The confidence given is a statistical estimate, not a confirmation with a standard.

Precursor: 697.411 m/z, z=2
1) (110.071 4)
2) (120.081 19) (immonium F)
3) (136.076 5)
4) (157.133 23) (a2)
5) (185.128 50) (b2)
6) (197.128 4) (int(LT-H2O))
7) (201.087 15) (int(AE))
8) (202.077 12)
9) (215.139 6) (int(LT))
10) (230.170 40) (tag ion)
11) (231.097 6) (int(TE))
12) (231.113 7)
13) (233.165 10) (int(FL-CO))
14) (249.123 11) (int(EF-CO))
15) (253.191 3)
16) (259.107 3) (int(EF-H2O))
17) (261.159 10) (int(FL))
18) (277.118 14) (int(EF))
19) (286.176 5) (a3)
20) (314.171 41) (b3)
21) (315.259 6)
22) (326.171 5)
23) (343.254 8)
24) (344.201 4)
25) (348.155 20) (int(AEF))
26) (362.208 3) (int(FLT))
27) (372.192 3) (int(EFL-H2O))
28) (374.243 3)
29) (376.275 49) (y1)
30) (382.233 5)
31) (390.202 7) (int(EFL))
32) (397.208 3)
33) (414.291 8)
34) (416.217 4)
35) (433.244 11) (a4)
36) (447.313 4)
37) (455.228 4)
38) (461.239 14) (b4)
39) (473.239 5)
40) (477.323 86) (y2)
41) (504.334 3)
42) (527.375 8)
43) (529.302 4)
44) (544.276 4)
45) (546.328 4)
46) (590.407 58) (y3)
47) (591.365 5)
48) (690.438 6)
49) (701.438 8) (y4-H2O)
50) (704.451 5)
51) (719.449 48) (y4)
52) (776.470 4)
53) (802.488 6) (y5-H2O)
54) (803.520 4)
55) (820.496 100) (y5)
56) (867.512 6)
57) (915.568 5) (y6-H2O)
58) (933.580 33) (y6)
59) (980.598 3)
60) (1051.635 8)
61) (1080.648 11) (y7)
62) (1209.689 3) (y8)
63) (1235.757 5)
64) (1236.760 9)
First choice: LAEFLTEITK(+229.16), near certain, 99%
Chemical formula: C62[13C]4H109N12[15N]O19 | Monoisotopic mass: 1392.8067 Da | Bonds covered: 8 of 9 | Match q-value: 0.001 | Neutral mass: 1392.807 Da | Order not shown by the fragments: L1-A2

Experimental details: The sample under study is from Chryseobacterium sp. P567. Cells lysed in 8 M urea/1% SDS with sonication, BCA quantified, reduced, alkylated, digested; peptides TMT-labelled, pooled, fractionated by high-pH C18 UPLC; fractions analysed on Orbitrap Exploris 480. Recorded for this sample: strain: WX1; material: cells; time: 24 h; medium: doxycycline degradation medium. The digestion used trypsin. Spectra were acquired by HCD fragmentation; the instrument was Orbitrap Exploris 480.